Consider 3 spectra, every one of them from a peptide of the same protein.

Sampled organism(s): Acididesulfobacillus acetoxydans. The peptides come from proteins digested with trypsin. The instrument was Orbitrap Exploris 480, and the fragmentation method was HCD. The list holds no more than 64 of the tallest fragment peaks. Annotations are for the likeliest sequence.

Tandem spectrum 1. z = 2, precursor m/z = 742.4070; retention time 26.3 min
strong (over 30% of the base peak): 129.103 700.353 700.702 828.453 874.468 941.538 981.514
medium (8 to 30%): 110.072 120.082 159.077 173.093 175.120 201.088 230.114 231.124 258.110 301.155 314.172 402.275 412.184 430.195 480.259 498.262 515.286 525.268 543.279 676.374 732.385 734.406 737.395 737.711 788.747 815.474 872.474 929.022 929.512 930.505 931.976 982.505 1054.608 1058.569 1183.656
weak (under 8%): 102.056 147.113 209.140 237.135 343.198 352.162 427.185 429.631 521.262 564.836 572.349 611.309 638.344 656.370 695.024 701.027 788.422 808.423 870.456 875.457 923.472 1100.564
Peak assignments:
147.113 → y1 +K
402.275 → y4 +LAA
828.453 → y8
941.538 → y9 +I
1054.608 → y10 +I
1183.656 → y11 +E
159.077 → b2 +TG
230.114 → b3 +A
301.155 → b4 +A
430.195 → b5 +E
543.279 → b6 +I
656.370 → b7 +I
129.103 → y1-H2O
412.184 → b5-H2O
525.268 → b6-H2O
638.344 → b7-H2O
515.286 → a6
314.172 → int AEI
427.185 → int PEAE
611.309 → int PEAELA
102.056 → imm E
Candidate peptides:
* TGAAEIIPEAELAAK [almost certain]
Probably mixed in: AEGLIKDVETIQDDKQGVIR (3+, m/z 743.07): y1 175.120, b2 201.088, b3 258.110, y7 815.474, y8 930.505, y9 1058.569

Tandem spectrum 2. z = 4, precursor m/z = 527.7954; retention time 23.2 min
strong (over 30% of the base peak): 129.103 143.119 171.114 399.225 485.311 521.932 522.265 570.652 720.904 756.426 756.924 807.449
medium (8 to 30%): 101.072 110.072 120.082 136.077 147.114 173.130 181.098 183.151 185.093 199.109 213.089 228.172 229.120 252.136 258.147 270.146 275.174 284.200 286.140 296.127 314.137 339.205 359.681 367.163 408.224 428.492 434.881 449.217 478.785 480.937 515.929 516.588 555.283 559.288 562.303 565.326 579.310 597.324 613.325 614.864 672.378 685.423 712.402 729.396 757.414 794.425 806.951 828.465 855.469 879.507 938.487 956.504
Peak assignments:
147.114 → y1 +K
275.174 → y2 +Q
485.311 → y4 +PL
685.423 → y6 +TV
879.507 → y8 +GH
565.326 → y10^2+ +HL
614.864 → y11^2+ +V
672.378 → y12^2+ +D
720.904 → y13^2+ +P
480.937 → y13^3+
756.426 → y14^2+ +A
806.951 → y15^2+ +T
855.469 → y16^2+ +P
570.652 → y16^3+
171.114 → b2 +LG
284.200 → b3 +L
399.225 → b4 +D
597.324 → b6 +PT
129.103 → y1-H2O
258.147 → y2-NH3
712.402 → y13-NH3^2+
579.310 → b6-H2O
143.119 → a2
181.098 → int PT-H2O
185.093 → int DP-CO
199.109 → int PT
213.089 → int DP
229.120 → int LD
252.136 → int PTA-H2O
270.146 → int PTA
286.140 → int GLD
296.127 → int DPT-H2O
314.137 → int DPT
339.205 → int PLQ
449.217 → int PDVH
562.303 → int PDVHL
101.072 → imm Q
110.072 → imm H
756.924 → y14^2+ 13C
807.449 → y15^2+ 13C
Candidate peptides:
* LGLDPTAPDVHLGHTVPLQK [almost certain]

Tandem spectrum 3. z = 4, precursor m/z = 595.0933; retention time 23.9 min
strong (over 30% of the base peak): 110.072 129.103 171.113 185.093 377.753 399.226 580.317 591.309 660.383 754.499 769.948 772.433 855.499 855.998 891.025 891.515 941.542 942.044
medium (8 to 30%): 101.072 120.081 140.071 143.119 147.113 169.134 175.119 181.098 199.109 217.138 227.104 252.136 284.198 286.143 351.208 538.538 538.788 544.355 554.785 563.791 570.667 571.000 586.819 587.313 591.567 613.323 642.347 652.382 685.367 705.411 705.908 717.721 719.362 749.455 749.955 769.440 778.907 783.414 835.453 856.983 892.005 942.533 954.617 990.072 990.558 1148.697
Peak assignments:
175.119 → y1 +R
544.355 → y4 +QKL
754.499 → y6 +PL
377.753 → y6^2+
954.617 → y8 +TV
1148.697 → y10 +GH
749.455 → y13^2+ +VHL
855.499 → y15^2+ +PD
570.667 → y15^3+
891.025 → y16^2+ +A
941.542 → y17^2+ +T
990.072 → y18^2+ +P
660.383 → y18^3+
171.113 → b2 +LG
284.198 → b3 +L
399.226 → b4 +D
143.119 → a2
286.143 → int GLD
101.072 → imm Q
110.072 → imm H
571.000 → y15^3+ 13C
749.955 → y13^2+ 13C
855.998 → y15^2+ 13C
942.044 → y17^2+ 13C
Candidate peptides:
* LGLDPTAPDVHLGHTVPLQKLR [almost certain]

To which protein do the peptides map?
Tyrosine--tRNA ligase (tyrS, A0A8S0XV30).

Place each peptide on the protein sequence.
TGAAEIIPEAELAAK (70-84), LGLDPTAPDVHLGHTVPLQK (99-118), LGLDPTAPDVHLGHTVPLQKLR (99-120).

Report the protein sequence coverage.
37 of 463 residues covered (8%).